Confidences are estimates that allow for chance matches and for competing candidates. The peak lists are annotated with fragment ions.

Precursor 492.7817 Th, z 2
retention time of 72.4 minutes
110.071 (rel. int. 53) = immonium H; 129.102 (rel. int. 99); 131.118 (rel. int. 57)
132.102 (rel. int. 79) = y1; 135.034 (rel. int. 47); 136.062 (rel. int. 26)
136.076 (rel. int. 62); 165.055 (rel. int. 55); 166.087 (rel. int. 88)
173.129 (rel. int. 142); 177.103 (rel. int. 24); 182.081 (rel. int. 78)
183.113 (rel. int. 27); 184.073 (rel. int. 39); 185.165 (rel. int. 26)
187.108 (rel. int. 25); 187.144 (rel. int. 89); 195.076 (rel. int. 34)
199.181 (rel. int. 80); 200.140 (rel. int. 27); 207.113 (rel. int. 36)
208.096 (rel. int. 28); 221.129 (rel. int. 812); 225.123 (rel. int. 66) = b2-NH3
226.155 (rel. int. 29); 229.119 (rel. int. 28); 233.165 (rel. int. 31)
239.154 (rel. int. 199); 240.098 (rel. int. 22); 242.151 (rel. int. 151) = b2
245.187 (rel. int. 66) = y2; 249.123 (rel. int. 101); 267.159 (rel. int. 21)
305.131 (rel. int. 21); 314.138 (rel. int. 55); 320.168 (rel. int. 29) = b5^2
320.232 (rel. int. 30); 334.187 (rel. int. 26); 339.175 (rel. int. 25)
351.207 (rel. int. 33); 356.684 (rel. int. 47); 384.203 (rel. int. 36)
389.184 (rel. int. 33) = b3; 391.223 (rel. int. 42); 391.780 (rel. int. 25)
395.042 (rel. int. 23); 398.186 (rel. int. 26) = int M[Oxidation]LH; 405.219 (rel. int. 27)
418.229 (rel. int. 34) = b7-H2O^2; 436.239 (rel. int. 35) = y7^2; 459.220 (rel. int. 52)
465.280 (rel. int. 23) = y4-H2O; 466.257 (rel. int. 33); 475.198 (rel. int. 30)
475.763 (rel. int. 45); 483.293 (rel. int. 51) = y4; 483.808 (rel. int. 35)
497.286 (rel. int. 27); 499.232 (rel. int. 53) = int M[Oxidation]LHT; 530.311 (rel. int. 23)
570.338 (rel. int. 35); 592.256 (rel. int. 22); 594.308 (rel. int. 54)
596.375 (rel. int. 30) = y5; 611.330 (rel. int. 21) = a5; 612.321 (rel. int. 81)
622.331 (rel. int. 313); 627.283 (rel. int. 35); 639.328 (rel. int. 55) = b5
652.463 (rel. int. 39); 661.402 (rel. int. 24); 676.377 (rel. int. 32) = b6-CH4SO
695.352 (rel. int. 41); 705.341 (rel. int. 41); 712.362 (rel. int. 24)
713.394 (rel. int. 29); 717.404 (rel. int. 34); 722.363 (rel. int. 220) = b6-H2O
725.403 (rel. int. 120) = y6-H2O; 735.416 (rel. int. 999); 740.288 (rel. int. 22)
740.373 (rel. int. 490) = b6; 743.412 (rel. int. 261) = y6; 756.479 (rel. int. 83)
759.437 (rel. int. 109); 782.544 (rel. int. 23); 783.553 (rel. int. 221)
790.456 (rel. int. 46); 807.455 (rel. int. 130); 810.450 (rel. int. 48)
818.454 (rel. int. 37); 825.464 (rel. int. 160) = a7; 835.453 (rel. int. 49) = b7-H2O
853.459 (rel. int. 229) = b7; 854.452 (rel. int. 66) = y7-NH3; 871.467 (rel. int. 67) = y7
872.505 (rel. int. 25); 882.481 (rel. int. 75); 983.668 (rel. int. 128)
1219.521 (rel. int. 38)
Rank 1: LQM[Oxidation]LHTIL (confident)
Chemical formula: C44H77N11O12S
Bond coverage: 7 of 7
Species: Homo sapiens
Observed mass: 983.549 Da
Residues the ladder does not order: none

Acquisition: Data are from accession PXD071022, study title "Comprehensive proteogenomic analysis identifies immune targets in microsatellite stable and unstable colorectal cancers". Sampled organism(s): Homo sapiens. Conditions of this sample: material: primary tumor tissue (colon); clinical group: colorectal adenocarcinoma; extract: HLA class I peptides (W6/32 immunoprecipitation). The samples were not digested with a protease. The mass spectrometer was Orbitrap Ascend.